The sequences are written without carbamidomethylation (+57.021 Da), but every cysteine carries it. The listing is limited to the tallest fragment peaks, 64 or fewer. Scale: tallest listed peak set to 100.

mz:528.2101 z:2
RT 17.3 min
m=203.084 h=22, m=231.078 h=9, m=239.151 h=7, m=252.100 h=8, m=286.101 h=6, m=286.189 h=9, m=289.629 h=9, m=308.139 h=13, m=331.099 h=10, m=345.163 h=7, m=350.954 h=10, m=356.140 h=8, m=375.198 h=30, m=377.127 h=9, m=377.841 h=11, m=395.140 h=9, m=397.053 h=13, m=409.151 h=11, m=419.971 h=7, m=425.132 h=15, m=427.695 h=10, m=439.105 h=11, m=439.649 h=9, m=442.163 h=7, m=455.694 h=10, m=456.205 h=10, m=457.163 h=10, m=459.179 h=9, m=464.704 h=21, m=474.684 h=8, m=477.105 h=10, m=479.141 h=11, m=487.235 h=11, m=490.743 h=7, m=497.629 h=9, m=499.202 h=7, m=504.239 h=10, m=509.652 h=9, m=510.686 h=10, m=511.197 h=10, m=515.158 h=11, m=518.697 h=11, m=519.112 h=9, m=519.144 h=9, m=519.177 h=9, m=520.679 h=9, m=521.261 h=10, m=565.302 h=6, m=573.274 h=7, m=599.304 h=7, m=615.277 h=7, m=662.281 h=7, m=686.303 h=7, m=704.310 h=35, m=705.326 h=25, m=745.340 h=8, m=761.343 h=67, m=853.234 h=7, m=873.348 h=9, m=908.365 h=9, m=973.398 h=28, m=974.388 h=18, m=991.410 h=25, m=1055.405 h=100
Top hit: M(+15.99)M(+15.99)GAEEAER
Chance of being right: 99%
Modifications: oxidation on M1 and oxidation on M2 | Formula: C39H66N12O18S2 | Precursor mass error: -0.3 ppm | Share of listed intensity explained: 33% | Backbone bonds with an ion: 5 of 8 | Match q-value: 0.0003 | Neutral mass: 1054.406 Da
Marked peaks:
375.198,y3
504.239,y4
704.310,y6
761.343,y7
908.365,y8
615.277,y5-H2O
308.139,y5-H2O 2+
686.303,y6-H2O
231.078,b2-CH4SO
1055.405,precursor

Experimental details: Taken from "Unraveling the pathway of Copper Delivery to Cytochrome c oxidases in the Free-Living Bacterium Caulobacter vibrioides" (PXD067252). Sample from Caulobacter vibrioides NA1000. Recorded for this sample: strain: NA1000; material: whole cells. enzyme=trypsin. The mass spectrometer was timsTOF Pro.